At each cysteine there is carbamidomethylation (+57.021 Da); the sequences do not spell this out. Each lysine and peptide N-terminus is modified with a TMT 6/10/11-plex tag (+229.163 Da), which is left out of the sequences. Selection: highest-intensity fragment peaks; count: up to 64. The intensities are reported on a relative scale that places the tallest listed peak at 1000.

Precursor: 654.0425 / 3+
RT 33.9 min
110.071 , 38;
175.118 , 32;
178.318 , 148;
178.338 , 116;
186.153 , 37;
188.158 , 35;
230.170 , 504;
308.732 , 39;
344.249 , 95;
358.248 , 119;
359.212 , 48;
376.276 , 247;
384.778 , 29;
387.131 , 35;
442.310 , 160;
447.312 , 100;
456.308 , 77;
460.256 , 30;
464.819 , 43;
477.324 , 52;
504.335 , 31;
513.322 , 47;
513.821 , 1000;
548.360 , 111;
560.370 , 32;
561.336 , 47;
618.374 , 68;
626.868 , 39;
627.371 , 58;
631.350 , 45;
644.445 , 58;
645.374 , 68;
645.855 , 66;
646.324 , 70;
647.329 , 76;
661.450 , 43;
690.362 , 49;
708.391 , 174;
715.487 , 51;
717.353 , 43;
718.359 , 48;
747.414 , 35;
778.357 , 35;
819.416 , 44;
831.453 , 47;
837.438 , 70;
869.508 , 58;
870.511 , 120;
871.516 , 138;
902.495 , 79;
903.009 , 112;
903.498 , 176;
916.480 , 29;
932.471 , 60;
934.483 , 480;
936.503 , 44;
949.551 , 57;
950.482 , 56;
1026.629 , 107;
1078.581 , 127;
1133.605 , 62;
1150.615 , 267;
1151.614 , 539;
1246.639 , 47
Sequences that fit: {"GKAPVDPECTAK": "99%"}
Mods: only the fixed ones
Molecular formula: C77[13C]12H149N18[15N]3O25S
Monoisotopic mass: 1959.1068 Da
Precursor error: -0.6 ppm
Explained intensity: 47%
Bond coverage: 9 of 11
Taxon: Homo sapiens
Measured neutral mass: 1959.106 Da
Peak assignments: 376.276 y1; 447.312 y2; 548.360 y3; 708.391 y4; 837.438 y5; 934.483 y6; 644.445 b2; 715.487 b3; 358.248 b3²⁺; 456.308 b5²⁺; 1026.629 b6; 513.821 b6²⁺; 626.868 b8²⁺; 819.416 y5-H2O; 916.480 y6-H2O; 387.131 internal PEC; 230.170 cleaved tag; 627.371 b8²⁺ iso1

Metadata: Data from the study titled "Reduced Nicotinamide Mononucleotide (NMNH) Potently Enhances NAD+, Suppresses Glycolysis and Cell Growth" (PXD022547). Sampled organism(s): Homo sapiens. The sample: material: cultured cells. Cleavage enzyme: trypsin. MS2 spectra: HCD, acquired on Orbitrap Fusion Lumos.